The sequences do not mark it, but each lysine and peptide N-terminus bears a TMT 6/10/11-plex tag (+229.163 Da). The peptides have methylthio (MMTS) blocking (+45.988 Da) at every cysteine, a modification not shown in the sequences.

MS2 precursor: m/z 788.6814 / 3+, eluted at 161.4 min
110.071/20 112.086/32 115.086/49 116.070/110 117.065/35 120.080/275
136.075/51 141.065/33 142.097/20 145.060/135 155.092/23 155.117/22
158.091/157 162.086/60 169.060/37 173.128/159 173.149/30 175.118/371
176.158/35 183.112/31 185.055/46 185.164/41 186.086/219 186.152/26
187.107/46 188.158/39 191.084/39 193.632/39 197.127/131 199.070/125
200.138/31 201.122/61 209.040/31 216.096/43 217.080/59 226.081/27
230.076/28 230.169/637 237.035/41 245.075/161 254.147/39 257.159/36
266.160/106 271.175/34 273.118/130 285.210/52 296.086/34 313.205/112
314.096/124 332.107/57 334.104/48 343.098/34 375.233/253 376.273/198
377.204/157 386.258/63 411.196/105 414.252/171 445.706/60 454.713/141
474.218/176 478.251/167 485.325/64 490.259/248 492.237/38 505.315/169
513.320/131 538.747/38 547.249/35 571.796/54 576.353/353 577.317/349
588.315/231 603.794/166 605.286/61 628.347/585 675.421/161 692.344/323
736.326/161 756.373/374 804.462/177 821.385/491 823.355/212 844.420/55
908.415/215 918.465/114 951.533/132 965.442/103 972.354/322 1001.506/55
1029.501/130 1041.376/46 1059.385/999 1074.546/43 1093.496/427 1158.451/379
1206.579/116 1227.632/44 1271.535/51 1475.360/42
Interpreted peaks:
  1059.385 y9
  230.169 whole tag
  628.347 b4-CH4SO
  821.385 b5
  1093.496 b8
  1158.451 y10
  175.118 y1
  577.317 b3
  692.344 b4
  972.354 y8
  375.233 y3
  490.259 y4
  186.086 internal-GQ
  908.415 b6
  823.355 y7
  414.252 b2-CH4SO
  478.251 b2
  245.075 internal-DE
  736.326 y6
  173.128 internal-TV-CO
  377.204 b1
  158.091 y1-NH3
  145.060 internal-SG
  513.320 b3-CH4SO
  1029.501 b8-CH4SO
  273.118 internal-SGQ
  199.070 internal-ES-H2O
  314.096 internal-DES-H2O
  1206.579 b9
  965.442 b7
  201.122 internal-TV
  605.286 y5
  217.080 internal-ES
  332.107 internal-DES
  844.420 b6-CH4SO
  1271.535 y11
  334.104 internal-SMD
  1041.376 y9-H2O
  187.107 internal-VS
  237.035 internal-SC
  257.159 y2-NH3
  117.065 internal-SG-CO
  112.086 imm. R-NH3
  183.112 internal-TV-H2O
  209.040 internal-SC-CO
Candidates, best first:
  M[+15.9949]TVDESGQLVSCSMDDTVR, probability 0.99
Explained intensity: 65%
Backbone bonds with an ion: 17 of 18
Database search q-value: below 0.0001
Species: Rattus norvegicus
Precursor neutral mass: 2363.022 Da
Residues the ladder does not order: T17-V18

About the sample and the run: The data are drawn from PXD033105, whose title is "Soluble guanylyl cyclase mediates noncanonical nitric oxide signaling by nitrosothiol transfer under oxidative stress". The study covers Mus musculus and Rattus norvegicus. The digestion used trypsin. The mass spectrometer used for acquisition was Q Exactive HF.